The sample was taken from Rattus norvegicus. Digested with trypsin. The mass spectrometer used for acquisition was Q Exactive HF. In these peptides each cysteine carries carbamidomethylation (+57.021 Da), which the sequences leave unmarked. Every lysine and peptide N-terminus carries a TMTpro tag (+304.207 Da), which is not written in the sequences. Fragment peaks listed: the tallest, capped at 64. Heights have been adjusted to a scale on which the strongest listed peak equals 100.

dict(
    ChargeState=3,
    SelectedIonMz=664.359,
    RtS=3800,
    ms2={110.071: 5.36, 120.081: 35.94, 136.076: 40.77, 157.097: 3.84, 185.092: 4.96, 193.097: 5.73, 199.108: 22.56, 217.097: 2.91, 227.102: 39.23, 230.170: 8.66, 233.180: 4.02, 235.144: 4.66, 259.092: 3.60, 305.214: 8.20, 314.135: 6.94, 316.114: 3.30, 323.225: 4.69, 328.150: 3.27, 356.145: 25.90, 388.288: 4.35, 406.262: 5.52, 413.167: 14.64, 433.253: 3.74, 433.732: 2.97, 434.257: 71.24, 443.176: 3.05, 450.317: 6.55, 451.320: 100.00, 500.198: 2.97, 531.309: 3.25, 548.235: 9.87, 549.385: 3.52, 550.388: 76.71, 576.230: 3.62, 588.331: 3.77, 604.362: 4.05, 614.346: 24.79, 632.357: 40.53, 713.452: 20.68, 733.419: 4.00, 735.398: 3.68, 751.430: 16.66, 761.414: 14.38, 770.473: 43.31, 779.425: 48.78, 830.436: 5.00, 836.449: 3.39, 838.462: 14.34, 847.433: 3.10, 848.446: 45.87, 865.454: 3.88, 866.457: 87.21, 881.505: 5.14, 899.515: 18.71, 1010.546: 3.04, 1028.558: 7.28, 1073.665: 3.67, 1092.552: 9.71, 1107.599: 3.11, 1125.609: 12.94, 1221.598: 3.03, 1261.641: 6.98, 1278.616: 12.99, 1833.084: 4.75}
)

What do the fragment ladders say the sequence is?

The 3+ precursor ion, m/z 664.359, has neutral mass 1990.055 Da.

y fragments, read from the C-terminus, starting with one water and one proton (19.018):
y1 451.320: +432.302 = K(+304.21)
y2 550.388: +99.068 = V
y3 713.452: +163.064 = Y
y4 770.473: +57.021 = G
y5 899.515: +129.042 = E
y6 1028.558: +129.043 = E
y7 1125.609: +97.051 = P
From the last y ion up to MH+: 865.45 = an unassigned stretch

Reading from the N-terminal end, the b series starts at a proton (1.007):
b1 434.257: +433.250 = E with the terminal +304.21
b2 531.309: +97.052 = P
b3 632.357: +101.048 = T
b4 779.425: +147.068 = F
b5 866.457: +87.032 = S
b7 1092.552: +226.095 = maybe E + P; order not shown
b8 1221.598: +129.046 = E
b9 1278.616: +57.018 = G
Step from the final b ion to the whole peptide (MH+ - H2O): 694.44 = an unassigned stretch

Peptide: EPTFSPEEGYVK | calculated mass: 1990.054 Da.

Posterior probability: 99%
Fragment ions:
120.081	F immonium
136.076	Y immonium
157.097	internal SP-CO
185.092	internal SP
199.108	internal PT
227.102	internal PE
259.092	internal EE
305.214	intact tag
314.135	internal SPE
316.114	internal EEG
356.145	internal PEE
406.262	a(1)
413.167	internal PEEG
434.257	b(1)
443.176	internal SPEE
451.320	y(1)
531.309	b(2)
550.388	y(2)
576.230	internal PEEGY
604.362	a(3)
614.346	b(3)-H2O
632.357	b(3)
713.452	y(3)
751.430	a(4)
761.414	b(4)-H2O
770.473	y(4)
779.425	b(4)
838.462	a(5)
848.446	b(5)-H2O
866.457	b(5)
881.505	y(5)-H2O
899.515	y(5)
1010.546	y(6)-H2O
1028.558	y(6)
1092.552	b(7)
1107.599	y(7)-H2O
1125.609	y(7)
1221.598	b(8)
1278.616	b(9)